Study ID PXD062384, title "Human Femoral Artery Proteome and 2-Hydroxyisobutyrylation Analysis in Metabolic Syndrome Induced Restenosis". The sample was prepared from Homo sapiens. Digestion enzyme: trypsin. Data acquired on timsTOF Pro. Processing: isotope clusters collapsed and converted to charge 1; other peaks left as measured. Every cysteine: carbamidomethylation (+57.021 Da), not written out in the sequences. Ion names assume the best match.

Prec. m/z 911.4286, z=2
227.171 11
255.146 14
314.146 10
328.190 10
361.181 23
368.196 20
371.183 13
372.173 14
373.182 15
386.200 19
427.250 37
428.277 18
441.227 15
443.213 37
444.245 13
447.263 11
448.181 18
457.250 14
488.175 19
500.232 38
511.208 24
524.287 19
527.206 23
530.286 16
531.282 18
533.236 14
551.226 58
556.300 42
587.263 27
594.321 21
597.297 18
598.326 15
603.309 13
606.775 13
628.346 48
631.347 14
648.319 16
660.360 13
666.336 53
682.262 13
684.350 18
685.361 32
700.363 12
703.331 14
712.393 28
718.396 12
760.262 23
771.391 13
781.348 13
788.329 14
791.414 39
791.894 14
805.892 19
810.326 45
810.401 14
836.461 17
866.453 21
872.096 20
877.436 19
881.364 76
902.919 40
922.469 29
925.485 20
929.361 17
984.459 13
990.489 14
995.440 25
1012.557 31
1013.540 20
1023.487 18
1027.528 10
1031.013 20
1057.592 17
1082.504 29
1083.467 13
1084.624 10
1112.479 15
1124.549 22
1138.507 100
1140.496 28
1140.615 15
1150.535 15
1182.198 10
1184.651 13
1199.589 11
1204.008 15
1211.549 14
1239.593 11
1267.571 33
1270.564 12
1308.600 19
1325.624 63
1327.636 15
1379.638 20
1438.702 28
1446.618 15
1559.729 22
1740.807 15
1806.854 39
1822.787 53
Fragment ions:
* 1138.507 = y(10)
* 881.364 = y(7)
* 551.226 = y(4)
* 666.336 = b(6)-18
* 810.326 = y(6)
* 556.300 = b(5)
* 902.919 = precursor-17^2
* 443.213 = b(4)
* 1379.638 = y(12)
* 684.350 = b(6)
* 372.173 = b(3)
* 810.401 = b(8)-18
* 781.348 = y(14)-18^2
* 682.262 = y(5)
Likeliest peptide: LEEALQGSLAQMESCR
How sure: 0.99
Mods: only the fixed ones | Monoisotopic mass: 1820.8397 Da | Matched intensity: 24% | Bonds covered: 8 of 15 | Observed mass: 1820.843 Da | Stretches of unproven order: L1-E3, G7-L9, E13-R16